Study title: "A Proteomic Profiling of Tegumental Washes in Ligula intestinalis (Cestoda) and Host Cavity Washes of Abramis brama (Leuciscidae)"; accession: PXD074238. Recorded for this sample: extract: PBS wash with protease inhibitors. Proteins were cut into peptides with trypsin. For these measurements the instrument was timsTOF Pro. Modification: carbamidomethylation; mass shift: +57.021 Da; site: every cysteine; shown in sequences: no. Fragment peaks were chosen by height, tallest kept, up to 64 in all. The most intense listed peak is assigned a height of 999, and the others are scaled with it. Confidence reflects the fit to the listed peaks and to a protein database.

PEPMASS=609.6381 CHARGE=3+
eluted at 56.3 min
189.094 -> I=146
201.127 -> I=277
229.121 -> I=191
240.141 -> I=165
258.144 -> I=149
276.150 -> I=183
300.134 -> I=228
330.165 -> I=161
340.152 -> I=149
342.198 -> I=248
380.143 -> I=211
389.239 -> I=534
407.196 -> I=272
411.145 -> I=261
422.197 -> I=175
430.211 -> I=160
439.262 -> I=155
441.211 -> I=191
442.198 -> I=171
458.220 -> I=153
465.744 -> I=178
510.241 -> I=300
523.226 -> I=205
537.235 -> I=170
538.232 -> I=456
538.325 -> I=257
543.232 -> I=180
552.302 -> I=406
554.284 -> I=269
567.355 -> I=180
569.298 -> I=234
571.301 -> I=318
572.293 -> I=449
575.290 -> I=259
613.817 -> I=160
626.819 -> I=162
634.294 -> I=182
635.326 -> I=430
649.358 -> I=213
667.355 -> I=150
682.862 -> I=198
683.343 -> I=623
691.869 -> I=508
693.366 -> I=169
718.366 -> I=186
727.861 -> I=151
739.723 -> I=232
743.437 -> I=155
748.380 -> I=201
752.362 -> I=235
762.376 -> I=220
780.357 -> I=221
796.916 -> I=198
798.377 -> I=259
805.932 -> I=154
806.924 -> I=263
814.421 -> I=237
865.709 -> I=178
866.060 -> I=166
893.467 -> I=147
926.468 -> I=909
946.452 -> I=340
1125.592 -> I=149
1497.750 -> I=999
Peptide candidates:
1. SE[Methyl]VDLETIKDMYLEK (confidence 0.55)
2. SEVD[Methyl]LETIKDMYLEK (confidence 0.30)
The doubt is over which residue is modified.
Observed mass: 1825.892 Da
Ions assigned, taking the likeliest candidate: 258.144 is y2-H2O; 276.150 is y2; 330.165 is b3; 389.239 is y3; 523.226 is DMYL internal; 537.235 is MYLE internal; 538.232 is KDMY internal; 552.302 is y4; 626.819 is y10-NH3²⁺; 635.326 is y10²⁺; 682.862 is y11-H2O²⁺; 683.343 is y5; 691.869 is y11²⁺; 780.357 is y6-H2O; 798.377 is y6; 926.468 is y7; 1497.750 is y12